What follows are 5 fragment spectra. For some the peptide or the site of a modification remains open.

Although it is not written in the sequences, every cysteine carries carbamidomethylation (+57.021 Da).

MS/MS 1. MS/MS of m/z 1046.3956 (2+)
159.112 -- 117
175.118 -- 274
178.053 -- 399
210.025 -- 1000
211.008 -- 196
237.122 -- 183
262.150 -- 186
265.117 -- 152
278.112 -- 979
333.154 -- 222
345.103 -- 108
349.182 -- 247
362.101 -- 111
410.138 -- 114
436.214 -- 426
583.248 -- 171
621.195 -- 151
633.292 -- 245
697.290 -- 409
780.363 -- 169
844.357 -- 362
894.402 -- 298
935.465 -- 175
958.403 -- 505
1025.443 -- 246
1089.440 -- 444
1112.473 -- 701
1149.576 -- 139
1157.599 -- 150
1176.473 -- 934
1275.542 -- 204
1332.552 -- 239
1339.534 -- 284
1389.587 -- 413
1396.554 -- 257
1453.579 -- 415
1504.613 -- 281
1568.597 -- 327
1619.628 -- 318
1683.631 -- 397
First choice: GGYMDDGGYSMNFNM[+15.9949]SSSR
Assignment confidence: very strong
Chemical formula: C84H122N24O33S3
Error: -0.1 ppm
Explained peaks:
159.112 -- 117 "n/a"
175.118 -- 274 "y1"
178.053 -- 399 "n/a"
210.025 -- 1000 "n/a"
211.008 -- 196 "n/a"
237.122 -- 183 "n/a"
262.150 -- 186 "y2"
265.117 -- 152 "n/a"
278.112 -- 979 "b3"
333.154 -- 222 "n/a"
345.103 -- 108 "internal-DDGG"
349.182 -- 247 "y3"
362.101 -- 111 "internal-MDD"
410.138 -- 114 "internal-YMD"
436.214 -- 426 "y4"
583.248 -- 171 "y5"
621.195 -- 151 "b6-H2O"
633.292 -- 245 "y6-CH4SO"
697.290 -- 409 "y6"
780.363 -- 169 "y7-CH4SO"
844.357 -- 362 "y7"
894.402 -- 298 "y8-CH4SO"
935.465 -- 175 "n/a"
958.403 -- 505 "y8"
1025.443 -- 246 "y9-CH4SO"
1089.440 -- 444 "y9"
1112.473 -- 701 "y10-CH4SO"
1149.576 -- 139 "n/a"
1157.599 -- 150 "n/a"
1176.473 -- 934 "y10"
1275.542 -- 204 "y11-CH4SO"
1332.552 -- 239 "y12-CH4SO"
1339.534 -- 284 "y11"
1389.587 -- 413 "y13-CH4SO"
1396.554 -- 257 "y12"
1453.579 -- 415 "y13"
1504.613 -- 281 "y14-CH4SO"
1568.597 -- 327 "y14"
1619.628 -- 318 "y15-CH4SO"
1683.631 -- 397 "y15"

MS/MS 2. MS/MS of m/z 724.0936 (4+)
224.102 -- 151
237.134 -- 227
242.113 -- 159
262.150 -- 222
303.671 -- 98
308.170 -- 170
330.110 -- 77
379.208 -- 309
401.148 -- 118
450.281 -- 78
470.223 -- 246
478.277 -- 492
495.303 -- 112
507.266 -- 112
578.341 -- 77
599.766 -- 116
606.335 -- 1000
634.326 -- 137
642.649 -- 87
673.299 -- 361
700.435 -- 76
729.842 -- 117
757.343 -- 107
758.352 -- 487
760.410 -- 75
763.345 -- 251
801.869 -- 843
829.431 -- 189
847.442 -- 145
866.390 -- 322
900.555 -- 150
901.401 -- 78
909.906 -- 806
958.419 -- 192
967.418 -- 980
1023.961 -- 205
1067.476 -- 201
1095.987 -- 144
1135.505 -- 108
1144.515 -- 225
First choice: VHAAVQPGSLDSESGIFACAFDRSESR
Assignment confidence: very strong
Chemical formula: C122H189N37O43S
Error: -0.3 ppm
Explained peaks:
224.102 -- 151 "internal-PGS-H2O"
237.134 -- 227 "b2"
242.113 -- 159 "internal-PGS"
262.150 -- 222 "y2"
303.671 -- 98 "b6 2+"
308.170 -- 170 "b3"
330.110 -- 77 "n/a"
379.208 -- 309 "b4"
401.148 -- 118 "n/a"
450.281 -- 78 "a5"
470.223 -- 246 "internal-PGSLD"
478.277 -- 492 "b5"
495.303 -- 112 "n/a"
507.266 -- 112 "n/a"
578.341 -- 77 "a6"
599.766 -- 116 "y10 2+"
606.335 -- 1000 "b6"
634.326 -- 137 "y5"
642.649 -- 87 "n/a"
673.299 -- 361 "y11 2+"
700.435 -- 76 "n/a"
729.842 -- 117 "y12 2+"
757.343 -- 107 "n/a"
758.352 -- 487 "y13 2+"
760.410 -- 75 "b8"
763.345 -- 251 "y21 3+"
801.869 -- 843 "y14 2+"
829.431 -- 189 "b9-H2O"
847.442 -- 145 "b9"
866.390 -- 322 "y15 2+"
900.555 -- 150 "n/a"
901.401 -- 78 "n/a"
909.906 -- 806 "y16 2+"
958.419 -- 192 "y17-H2O 2+"
967.418 -- 980 "y17 2+"
1023.961 -- 205 "y18 2+"
1067.476 -- 201 "y19 2+"
1095.987 -- 144 "y20 2+"
1135.505 -- 108 "y21-H2O 2+"
1144.515 -- 225 "y21 2+"

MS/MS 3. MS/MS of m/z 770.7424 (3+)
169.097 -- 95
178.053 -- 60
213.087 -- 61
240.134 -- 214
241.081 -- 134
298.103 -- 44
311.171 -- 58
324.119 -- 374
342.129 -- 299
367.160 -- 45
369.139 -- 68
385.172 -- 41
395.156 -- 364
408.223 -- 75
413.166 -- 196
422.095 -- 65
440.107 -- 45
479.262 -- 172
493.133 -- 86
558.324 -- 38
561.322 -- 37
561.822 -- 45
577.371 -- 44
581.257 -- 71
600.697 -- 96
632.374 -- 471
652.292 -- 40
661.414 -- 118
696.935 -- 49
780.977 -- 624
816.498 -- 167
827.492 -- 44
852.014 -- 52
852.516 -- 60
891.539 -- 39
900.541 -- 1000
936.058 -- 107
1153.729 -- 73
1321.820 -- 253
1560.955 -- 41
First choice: no peptide assigned

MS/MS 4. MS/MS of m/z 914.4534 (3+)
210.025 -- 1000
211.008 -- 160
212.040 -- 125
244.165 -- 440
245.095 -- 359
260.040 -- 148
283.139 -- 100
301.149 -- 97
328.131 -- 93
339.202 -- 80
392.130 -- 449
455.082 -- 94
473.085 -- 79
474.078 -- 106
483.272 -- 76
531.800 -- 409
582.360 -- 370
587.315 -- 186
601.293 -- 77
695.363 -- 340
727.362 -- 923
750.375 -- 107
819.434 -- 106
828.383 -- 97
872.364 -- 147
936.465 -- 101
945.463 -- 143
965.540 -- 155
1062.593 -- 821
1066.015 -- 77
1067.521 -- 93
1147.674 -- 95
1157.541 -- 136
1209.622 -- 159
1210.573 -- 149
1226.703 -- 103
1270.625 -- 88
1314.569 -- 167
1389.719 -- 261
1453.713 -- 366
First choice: unknown

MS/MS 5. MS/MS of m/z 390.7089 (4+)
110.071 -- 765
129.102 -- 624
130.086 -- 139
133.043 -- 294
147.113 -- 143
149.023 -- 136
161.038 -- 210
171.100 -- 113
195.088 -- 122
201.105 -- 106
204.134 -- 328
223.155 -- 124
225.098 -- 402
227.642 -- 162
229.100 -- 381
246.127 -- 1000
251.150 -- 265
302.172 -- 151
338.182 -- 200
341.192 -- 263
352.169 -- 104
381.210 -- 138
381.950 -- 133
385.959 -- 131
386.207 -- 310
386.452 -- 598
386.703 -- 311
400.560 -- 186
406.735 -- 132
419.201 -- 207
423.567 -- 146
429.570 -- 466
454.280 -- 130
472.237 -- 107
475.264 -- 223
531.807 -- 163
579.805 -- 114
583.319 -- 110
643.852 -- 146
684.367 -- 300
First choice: CISHLHKTELHGK
Assignment confidence: very strong
Chemical formula: C67H110N22O19S
Error: +1.7 ppm
Explained peaks:
110.071 -- 765 "H immonium"
129.102 -- 624 "y1-H2O"
130.086 -- 139 "y1-NH3"
133.043 -- 294 "a1"
147.113 -- 143 "y1"
149.023 -- 136 "n/a"
161.038 -- 210 "n/a"
171.100 -- 113 "y3 2+"
195.088 -- 122 "internal-HG"
201.105 -- 106 "n/a"
204.134 -- 328 "y2"
223.155 -- 124 "internal-HL-CO"
225.098 -- 402 "internal-SH"
227.642 -- 162 "y4 2+"
229.100 -- 381 "n/a"
246.127 -- 1000 "a2"
251.150 -- 265 "internal-HL"
302.172 -- 151 "n/a"
338.182 -- 200 "internal-ISH"
341.192 -- 263 "y3"
352.169 -- 104 "n/a"
381.210 -- 138 "n/a"
381.950 -- 133 "n/a"
385.959 -- 131 "n/a"
386.207 -- 310 "precursor-H2O 4+"
386.452 -- 598 "precursor-NH3 4+"
386.703 -- 311 "precursor-NH3 4+ isotope"
400.560 -- 186 "y10 3+"
406.735 -- 132 "y7 2+"
419.201 -- 207 "n/a"
423.567 -- 146 "n/a"
429.570 -- 466 "y11 3+"
454.280 -- 130 "y4"
472.237 -- 107 "n/a"
475.264 -- 223 "y8 2+"
531.807 -- 163 "y9 2+"
579.805 -- 114 "n/a"
583.319 -- 110 "y5"
643.852 -- 146 "y11 2+"
684.367 -- 300 "y6"

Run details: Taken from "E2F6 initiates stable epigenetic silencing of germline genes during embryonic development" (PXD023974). The sample material stems from Mus musculus. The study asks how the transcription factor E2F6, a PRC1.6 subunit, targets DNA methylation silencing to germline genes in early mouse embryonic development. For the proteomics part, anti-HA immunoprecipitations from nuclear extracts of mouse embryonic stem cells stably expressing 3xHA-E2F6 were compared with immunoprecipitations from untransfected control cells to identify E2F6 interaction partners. Instrument used: Q Exactive Plus.